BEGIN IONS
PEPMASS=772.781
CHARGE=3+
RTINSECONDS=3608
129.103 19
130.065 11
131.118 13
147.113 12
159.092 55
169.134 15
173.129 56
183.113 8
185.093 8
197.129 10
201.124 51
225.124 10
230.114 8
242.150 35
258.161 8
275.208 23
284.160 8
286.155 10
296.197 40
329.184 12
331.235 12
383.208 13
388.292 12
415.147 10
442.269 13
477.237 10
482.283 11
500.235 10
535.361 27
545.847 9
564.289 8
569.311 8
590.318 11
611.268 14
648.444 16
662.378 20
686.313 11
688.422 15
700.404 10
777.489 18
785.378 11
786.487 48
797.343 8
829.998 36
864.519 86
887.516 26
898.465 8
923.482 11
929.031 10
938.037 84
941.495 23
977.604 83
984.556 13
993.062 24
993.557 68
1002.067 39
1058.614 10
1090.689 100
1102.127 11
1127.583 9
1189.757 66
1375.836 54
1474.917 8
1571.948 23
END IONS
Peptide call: LSIQTDSPVWVILSEIFLKK
Assignment confidence: 99%
Modifications: none
Cleavages seen: 19 of 19
Measured neutral mass: 2315.321 Da
Stretches of unproven order: none
Annotated peaks: 129.103 (y(1)-H2O+), 147.113 (y(1)+), 159.092 (immonium W), 169.134 (int. PV-CO), 173.129 (a(2)+), 183.113 (b(2)-H2O+), 185.093 (int. SP), 197.129 (int. PV), 201.124 (b(2)+), 230.114 (int. QT), 242.150 (int. IQ), 258.161 (int. VW-CO), 275.208 (y(2)+), 284.160 (int. SPV), 286.155 (int. VW), 296.197 (b(3)-H2O+), 329.184 (int. SIQ), 383.208 (int. PVW), 388.292 (y(3)+), 442.269 (b(4)+), 477.237 (int. SEIF), 535.361 (y(4)+), 545.847 (y(9)++), 648.444 (y(5)+), 688.422 (y(11)++), 777.489 (y(6)+), 786.487 (y(13)++), 829.998 (y(14)++), 864.519 (y(7)+), 887.516 (y(15)++), 923.482 (b(9)-H2O+), 929.031 (y(16)-H2O++), 938.037 (y(16)++), 941.495 (b(9)+), 977.604 (y(8)+), 993.062 (y(17)-H2O++), 993.557 (y(17)-NH3++), 1002.067 (y(17)++), 1058.614 (y(18)++), 1090.689 (y(9)+), 1102.127 (y(19)++), 1127.583 (b(10)+), 1189.757 (y(10)+), 1375.836 (y(11)+), 1474.917 (y(12)+), 1571.948 (y(13)+)

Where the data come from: In terms of species, the sample is from Homo sapiens. The proteins were cleaved with trypsin. Precursors were fragmented using HCD.